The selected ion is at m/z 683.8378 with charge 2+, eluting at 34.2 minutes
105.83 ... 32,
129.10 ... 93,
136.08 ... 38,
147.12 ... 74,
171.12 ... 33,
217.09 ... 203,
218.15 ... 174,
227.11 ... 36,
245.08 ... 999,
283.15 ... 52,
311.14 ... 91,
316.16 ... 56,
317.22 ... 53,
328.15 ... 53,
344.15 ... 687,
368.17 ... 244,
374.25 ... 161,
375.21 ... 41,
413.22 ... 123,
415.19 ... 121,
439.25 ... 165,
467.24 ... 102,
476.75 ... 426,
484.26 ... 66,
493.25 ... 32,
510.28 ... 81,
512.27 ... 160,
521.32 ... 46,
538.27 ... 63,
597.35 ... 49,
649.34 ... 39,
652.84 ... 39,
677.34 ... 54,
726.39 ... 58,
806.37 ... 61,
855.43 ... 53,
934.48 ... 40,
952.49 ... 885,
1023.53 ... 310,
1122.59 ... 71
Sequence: DEVAPEELAHEK
Match probability: 99%
PTMs: none
Formula: C58H91N15O23
Calculated mass: 1365.6412 Da
Matched intensity: 76%
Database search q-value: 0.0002
Organism: Brochothrix thermosphacta
Order not fixed by the main ion series: D1-E2, H10-E11
Interpreted peaks:
y1-H2O	129.10
y1	147.12
internal VA	171.12
a2	217.09
internal PE	227.11
b2	245.08
a3	316.16
b3	344.15
y3	413.22
b4	415.19
y4-NH3	467.24
y8++	476.75
y4	484.26
y9++	512.27
y5	597.35
internal PEELAH	677.34
y6	726.39
y7	855.43
y8-H2O	934.48
y8	952.49
y9	1023.53
y10	1122.59

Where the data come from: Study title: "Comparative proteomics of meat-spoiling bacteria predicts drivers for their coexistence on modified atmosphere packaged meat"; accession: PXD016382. Experimental condition: material: bacterial cells; medium: meat simulation medium; time: exponential growth phase. The digesting enzyme was trypsin. Acquired on Q Exactive HF-X with HCD.